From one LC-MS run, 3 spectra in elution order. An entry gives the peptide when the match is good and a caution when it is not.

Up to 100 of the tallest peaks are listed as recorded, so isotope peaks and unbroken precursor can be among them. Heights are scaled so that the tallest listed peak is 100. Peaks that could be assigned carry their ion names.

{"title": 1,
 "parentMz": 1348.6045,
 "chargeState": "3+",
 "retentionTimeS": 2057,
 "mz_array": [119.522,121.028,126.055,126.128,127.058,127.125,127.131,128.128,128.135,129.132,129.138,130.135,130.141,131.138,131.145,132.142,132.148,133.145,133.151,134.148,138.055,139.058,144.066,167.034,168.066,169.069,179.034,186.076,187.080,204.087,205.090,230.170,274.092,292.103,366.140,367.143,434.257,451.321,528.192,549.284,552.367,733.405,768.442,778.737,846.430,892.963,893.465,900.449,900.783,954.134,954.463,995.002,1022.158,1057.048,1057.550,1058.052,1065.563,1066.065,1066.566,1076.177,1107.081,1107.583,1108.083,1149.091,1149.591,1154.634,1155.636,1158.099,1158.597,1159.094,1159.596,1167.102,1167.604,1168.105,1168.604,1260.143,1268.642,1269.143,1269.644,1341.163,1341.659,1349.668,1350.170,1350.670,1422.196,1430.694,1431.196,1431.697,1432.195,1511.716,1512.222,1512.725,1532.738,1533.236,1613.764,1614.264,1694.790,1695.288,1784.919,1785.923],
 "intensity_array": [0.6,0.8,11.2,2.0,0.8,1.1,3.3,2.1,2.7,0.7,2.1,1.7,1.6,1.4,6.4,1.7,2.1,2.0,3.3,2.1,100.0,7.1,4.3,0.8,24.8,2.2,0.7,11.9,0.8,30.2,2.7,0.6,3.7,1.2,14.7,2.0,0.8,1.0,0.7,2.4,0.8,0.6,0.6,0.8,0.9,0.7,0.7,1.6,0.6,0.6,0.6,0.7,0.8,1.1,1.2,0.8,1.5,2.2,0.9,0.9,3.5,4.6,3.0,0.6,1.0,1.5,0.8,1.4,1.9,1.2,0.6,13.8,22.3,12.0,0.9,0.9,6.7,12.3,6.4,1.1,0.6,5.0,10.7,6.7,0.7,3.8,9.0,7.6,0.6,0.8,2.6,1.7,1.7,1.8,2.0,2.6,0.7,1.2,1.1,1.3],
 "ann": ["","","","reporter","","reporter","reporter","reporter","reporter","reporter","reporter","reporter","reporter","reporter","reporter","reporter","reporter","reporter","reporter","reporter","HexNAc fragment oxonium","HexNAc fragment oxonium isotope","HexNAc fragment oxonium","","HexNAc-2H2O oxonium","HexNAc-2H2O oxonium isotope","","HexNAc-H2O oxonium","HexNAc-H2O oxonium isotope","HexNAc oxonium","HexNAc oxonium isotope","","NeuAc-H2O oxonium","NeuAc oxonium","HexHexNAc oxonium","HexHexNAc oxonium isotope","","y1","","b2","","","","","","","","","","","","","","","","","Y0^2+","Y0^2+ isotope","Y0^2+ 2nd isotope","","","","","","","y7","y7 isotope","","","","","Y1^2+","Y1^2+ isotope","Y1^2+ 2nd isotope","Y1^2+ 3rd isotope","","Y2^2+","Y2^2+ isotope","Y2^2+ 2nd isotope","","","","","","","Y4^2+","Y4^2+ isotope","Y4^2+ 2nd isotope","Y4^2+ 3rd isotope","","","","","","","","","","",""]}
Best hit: (+304.21)-EDALN(+1913.68)ETRESETK(+304.21) - very likely

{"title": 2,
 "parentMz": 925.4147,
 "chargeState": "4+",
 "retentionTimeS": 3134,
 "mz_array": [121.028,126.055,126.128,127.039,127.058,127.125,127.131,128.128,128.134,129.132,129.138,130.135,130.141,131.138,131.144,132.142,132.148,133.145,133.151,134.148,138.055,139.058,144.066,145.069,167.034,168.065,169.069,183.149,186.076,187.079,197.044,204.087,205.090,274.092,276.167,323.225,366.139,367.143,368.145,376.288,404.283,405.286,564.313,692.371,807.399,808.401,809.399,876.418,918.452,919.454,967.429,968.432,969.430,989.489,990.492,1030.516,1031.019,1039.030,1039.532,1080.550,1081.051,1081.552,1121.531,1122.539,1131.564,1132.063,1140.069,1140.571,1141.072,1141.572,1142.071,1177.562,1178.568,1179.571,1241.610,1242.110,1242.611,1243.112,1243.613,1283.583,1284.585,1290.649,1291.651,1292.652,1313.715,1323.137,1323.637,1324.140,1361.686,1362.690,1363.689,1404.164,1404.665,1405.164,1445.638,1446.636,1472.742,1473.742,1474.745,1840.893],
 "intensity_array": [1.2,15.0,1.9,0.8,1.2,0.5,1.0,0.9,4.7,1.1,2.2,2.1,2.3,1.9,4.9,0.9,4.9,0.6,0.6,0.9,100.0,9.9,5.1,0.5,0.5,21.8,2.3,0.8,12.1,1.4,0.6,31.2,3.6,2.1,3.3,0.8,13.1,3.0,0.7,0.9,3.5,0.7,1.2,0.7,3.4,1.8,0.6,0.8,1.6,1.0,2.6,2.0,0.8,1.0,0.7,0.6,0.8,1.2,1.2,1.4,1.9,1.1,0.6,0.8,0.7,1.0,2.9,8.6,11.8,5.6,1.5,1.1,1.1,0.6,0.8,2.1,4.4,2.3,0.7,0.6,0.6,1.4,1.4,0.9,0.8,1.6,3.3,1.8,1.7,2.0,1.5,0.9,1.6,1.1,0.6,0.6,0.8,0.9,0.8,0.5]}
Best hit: no confident match

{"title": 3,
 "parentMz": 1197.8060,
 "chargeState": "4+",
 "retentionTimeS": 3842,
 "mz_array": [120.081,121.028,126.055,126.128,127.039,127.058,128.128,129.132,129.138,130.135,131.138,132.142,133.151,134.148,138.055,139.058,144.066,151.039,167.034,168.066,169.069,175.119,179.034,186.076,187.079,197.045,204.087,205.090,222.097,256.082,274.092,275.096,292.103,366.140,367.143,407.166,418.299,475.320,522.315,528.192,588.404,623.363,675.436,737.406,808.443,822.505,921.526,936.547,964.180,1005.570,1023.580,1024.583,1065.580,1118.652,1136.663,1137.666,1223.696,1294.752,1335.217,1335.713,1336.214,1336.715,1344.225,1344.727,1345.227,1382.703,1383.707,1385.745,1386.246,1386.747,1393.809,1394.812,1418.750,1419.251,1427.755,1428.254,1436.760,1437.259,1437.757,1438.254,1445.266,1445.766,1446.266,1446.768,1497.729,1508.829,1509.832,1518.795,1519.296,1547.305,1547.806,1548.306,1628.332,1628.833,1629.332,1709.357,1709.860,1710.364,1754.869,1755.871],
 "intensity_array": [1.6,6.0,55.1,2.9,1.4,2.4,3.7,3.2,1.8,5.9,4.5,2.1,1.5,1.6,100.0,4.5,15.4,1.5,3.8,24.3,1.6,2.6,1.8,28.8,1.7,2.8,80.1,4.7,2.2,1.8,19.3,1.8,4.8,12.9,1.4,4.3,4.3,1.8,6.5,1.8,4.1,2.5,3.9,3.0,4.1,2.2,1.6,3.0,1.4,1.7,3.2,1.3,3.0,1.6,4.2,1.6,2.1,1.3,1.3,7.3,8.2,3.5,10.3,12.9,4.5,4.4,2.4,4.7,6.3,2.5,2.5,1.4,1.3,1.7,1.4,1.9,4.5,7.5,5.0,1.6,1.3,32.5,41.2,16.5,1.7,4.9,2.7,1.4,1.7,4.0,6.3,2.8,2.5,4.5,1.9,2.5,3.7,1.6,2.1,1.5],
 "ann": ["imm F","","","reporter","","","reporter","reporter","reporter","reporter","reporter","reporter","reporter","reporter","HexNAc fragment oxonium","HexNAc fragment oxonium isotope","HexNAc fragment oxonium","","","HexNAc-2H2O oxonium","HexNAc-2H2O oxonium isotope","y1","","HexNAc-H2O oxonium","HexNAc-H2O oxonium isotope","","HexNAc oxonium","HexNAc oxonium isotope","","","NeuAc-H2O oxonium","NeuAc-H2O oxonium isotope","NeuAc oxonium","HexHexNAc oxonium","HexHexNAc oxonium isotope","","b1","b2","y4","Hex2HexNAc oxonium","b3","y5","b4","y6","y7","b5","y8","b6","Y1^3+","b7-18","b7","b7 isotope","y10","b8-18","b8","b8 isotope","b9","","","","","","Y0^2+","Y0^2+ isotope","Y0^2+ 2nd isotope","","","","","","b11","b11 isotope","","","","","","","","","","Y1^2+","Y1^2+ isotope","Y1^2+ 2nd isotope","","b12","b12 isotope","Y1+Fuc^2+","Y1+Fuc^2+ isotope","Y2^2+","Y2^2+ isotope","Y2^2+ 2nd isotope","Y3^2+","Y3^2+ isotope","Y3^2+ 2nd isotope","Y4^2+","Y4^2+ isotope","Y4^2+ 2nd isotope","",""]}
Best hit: (+304.21)-LGLSFNSISAVDN(+2100.76)GSLANTPHLR - very likely

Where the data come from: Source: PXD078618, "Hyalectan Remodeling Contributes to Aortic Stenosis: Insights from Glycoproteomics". Sampled organism(s): Homo sapiens. Sample details: material: aortic valve leaflet; extract: guanidine HCl extract, glycopeptide enriched (HILIC-Z); multiplexed groups: control valve, noncalcified and calcified regions of diseased valve, pooled reference. Enzymatic digestion was performed using trypsin. Fragmentation: HCD; instrument: Orbitrap Ascend.